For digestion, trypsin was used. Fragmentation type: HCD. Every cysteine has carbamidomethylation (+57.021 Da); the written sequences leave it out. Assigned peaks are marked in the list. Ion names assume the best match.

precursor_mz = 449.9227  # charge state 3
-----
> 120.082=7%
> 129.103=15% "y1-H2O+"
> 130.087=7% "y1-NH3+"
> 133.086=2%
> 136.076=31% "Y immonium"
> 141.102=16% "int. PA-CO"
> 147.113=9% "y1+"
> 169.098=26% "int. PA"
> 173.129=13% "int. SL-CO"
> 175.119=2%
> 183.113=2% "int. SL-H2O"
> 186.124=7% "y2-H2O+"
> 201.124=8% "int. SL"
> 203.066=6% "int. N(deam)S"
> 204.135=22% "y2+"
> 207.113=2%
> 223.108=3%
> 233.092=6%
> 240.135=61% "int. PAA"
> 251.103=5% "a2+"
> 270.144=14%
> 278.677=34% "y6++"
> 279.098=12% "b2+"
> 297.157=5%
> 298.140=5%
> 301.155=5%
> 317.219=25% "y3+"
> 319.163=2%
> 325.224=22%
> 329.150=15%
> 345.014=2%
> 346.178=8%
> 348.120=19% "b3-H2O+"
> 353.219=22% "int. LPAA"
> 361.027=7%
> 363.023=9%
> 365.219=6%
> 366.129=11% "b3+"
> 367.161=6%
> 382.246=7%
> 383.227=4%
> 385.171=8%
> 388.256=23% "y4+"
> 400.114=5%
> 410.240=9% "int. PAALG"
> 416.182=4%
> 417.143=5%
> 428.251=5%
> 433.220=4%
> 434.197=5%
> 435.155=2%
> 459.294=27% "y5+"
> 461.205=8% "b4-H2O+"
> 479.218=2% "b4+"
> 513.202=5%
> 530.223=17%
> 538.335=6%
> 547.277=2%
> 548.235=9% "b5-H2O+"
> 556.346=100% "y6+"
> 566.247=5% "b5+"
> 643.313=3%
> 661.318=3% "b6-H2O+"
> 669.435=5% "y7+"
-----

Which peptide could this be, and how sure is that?
  YN(deam)SLSILPAALGK (confidence 99%)

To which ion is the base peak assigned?
The ion observed at m/z 556.346 is y6+. It represents the last 6 residues (PAALGK), charge 1+.

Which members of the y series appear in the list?
y1, y2, y3, y4, y5, y6 and y7.

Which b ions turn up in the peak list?
b2, b3, b4 and b5.